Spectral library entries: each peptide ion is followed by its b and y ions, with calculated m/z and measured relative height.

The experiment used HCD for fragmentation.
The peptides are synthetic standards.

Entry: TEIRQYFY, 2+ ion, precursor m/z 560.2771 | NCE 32
182.081; 909 y1
231.098; 240 b2
314.674; 80 b5^2
329.150; 230 y2
396.206; 40 b6^2
469.740; 250 b7^2
500.283; 140 b4
628.341; 390 b5
776.373; 160 y5
791.405; 999 b6
889.457; 480 y6
938.473; 559 b7
1018.499; 50 y7

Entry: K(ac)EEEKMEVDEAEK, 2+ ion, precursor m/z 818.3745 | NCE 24
147.113; 300 y1
300.155; 270 b2
347.193; 310 y3
429.198; 290 b3
476.235; 769 y4
558.241; 360 b4
591.262; 230 y5
645.282; 370 b10^2
668.800; 270 y11^2
690.330; 230 y6
946.419; 370 b7
950.414; 719 y8
1045.487; 250 b8
1078.509; 599 y9
1160.514; 999 b9
1207.551; 569 y10
1489.636; 250 b12

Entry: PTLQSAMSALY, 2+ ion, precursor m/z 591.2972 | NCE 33
182.081; 999 y1
199.108; 50 b2
295.165; 330 y2
312.192; 80 b3
440.250; 290 b4
527.282; 90 b5
598.320; 310 b6
729.360; 170 b7
816.392; 140 b8
887.429; 170 b9
1000.513; 50 b10

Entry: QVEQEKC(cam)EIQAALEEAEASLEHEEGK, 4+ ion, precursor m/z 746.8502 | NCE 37
147.113; 270 y1
204.134; 509 y2
228.134; 300 b2
333.177; 190 y3
357.177; 210 b3
421.206; 60 y7^2
462.219; 420 y4
464.722; 80 y8^2
500.241; 200 y9^2
564.762; 100 y10^2
599.278; 999 y5
600.281; 410 y11^2
614.278; 140 b5
636.798; 60 b10^2
664.802; 170 y12^2
707.835; 50 b12^2
728.321; 569 y6
729.323; 320 y13^2
742.373; 110 b6
764.377; 50 b13^2
785.865; 120 y14^2
821.384; 100 y15^2
841.405; 440 y7
856.902; 60 y16^2
928.437; 849 y8
999.474; 789 y9
1031.446; 110 b8
1128.517; 519 y10
1144.530; 100 b9
1199.554; 460 y11
1328.596; 310 y12
1457.639; 160 y13
1570.723; 70 y14

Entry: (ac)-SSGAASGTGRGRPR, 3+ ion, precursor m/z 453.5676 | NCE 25
274.103; 213 b3
345.140; 164 b4
416.178; 33 b5
428.747; 115 y8^2
472.263; 459 y9^2
507.781; 999 y10^2
543.300; 524 y11^2
571.810; 966 y12^2
615.327; 606 y13^2

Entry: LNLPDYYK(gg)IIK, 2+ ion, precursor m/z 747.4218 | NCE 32
147.113; 60 y1
228.134; 999 b2
260.197; 50 y2
341.218; 90 b3
373.281; 30 y3
577.316; 330 y8^2
615.419; 60 y4
633.858; 90 y9^2
778.482; 80 y5
941.545; 130 y6
1056.572; 160 y7
1121.563; 20 b8
1153.625; 959 y8
1266.709; 80 y9
1380.752; 20 y10

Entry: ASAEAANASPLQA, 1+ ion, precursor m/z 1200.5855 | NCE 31
218.114; 370 y2
331.198; 80 y3
359.156; 170 b4
428.250; 999 y4
430.193; 260 b5
501.230; 180 b6
515.282; 370 y5
615.273; 210 b7
686.310; 380 b8
773.342; 280 b9
870.395; 80 b10